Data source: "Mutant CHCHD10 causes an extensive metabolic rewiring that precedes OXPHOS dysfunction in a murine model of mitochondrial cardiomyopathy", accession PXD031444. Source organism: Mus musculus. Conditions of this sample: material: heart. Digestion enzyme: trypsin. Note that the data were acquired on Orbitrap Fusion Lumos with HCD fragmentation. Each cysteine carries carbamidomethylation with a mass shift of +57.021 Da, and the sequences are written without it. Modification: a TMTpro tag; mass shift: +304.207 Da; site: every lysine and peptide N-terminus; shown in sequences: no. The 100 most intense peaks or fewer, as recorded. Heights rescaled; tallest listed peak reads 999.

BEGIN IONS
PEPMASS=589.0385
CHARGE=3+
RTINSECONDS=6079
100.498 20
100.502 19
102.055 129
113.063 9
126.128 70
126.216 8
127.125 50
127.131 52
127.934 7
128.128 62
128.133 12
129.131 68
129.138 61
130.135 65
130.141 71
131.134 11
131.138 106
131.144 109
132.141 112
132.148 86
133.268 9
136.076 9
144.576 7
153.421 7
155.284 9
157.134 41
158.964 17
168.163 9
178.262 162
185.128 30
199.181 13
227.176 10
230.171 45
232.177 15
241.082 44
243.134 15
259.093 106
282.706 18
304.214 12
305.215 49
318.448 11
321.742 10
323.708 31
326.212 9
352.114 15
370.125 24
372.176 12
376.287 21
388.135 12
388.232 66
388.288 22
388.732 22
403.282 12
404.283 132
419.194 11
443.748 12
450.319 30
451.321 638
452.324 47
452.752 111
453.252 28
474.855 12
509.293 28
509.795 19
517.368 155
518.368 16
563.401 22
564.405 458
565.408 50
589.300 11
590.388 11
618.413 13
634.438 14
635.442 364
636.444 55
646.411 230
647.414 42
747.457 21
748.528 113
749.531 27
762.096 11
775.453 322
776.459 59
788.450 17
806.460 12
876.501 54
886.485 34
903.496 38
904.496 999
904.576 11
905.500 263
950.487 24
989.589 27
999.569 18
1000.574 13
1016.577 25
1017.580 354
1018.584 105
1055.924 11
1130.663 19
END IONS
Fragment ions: y1 451.321, y2 564.405, y2++ 282.706, y3 635.442, y4 748.528, b1 404.283, b2 517.368, b3 646.411, b4 775.453, b5 904.496, b6 1017.580, b7 1130.663, b5-H2O 886.485, b6-H2O 999.569, a1 376.287, a3 618.413, a4 747.457, a5 876.501, a6 989.589, int(LA-CO) 157.134, int(LA) 185.128, int(LL-CO) 199.181, int(LL) 227.176, int(EE-H2O) 241.082, int(LE) 243.134, int(EE) 259.093, int(EEE-H2O) 370.125, int(LEE) 372.176, int(EEE) 388.135, imm(E) 102.055, whole tag 305.215, reporter ion 126.128, reporter ion 127.125, reporter ion 127.131, reporter ion 128.128, reporter ion 128.133, reporter ion 129.131, reporter ion 129.138, reporter ion 130.135, reporter ion 130.141, reporter ion 131.134, reporter ion 131.138, reporter ion 131.144, reporter ion 132.141, reporter ion 132.148, y1 13C 452.324, b2 13C 518.368, y2 13C 565.408, y3 13C 636.444, b3 13C 647.414, y4 13C 749.531, b4 13C 776.459, b5 13C 905.500, b6-H2O 13C 1000.574, b6 13C 1018.584
Peptide candidates: {"VLEEELLALK": 0.99}
Matched intensity: 86%
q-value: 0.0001
Taxon: Mus musculus